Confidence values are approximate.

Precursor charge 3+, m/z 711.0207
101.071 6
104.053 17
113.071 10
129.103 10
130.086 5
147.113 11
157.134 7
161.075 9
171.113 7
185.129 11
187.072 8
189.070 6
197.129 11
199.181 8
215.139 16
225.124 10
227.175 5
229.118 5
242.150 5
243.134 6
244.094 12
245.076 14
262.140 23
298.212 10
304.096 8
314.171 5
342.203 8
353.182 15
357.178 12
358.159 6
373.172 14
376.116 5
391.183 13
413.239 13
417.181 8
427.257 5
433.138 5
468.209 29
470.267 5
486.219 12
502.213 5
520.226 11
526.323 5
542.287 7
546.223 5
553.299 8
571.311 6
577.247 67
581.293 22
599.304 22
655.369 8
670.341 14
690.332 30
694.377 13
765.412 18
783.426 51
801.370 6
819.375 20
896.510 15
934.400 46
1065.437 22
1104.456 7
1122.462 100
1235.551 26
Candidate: ELQDIIAILGMDELGEEDK (0.99)
Modified residues: none | Calculated mass: 2130.0402 Da | Precursor error: +0.0 ppm | Backbone bonds with an ion: 15 of 18 | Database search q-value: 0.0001 | Protein match: ATP synthase subunit beta (atpD, P37809) | Location: 379-397 | Protein's organism: Bacillus subtilis | Order not shown by the fragments: E1-L2, Q3-D4, I6-A7
Peak annotations:
101.071: immonium Q
104.053: immonium M
129.103: y1-H2O
130.086: y1-NH3
147.113: y1
157.134: int(IA-CO)
161.075: int(GM-CO)
171.113: int(LG)
185.129: int(IA)
187.072: int(GE)
189.070: int(GM)
199.181: int(II-CO)
215.139: a2
225.124: b2-H2O
227.175: int(II)
229.118: int(DI)
242.150: int(LQ)
243.134: b2
244.094: int(QD)
245.076: int(DE)
262.140: y2
298.212: int(IIA)
304.096: int(GMD)
342.203: int(DII)
353.182: b3-H2O
357.178: int(LQD)
358.159: int(DEL)
373.172: y3-H2O
376.116: int(MDE)
391.183: y3
413.239: int(DIIA)
417.181: int(LGMD)
433.138: int(GMDE)
468.209: b4-H2O
486.219: b4
502.213: y4-H2O
520.226: y4
571.311: a5
577.247: y5
581.293: b5-H2O
599.304: b5
690.332: y6
694.377: b6-H2O
765.412: b7-H2O
783.426: b7
801.370: y7-H2O
819.375: y7
896.510: b8
934.400: y8
1065.437: y9
1104.456: y10-H2O
1122.462: y10
1235.551: y11

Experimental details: Source species: Bacillus subtilis subsp. subtilis str. 168. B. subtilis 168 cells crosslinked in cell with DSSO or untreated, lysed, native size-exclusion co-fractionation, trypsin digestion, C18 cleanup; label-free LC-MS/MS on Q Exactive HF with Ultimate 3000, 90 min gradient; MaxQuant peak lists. Experimental condition: strain: 168. The digest was prepared with trypsin.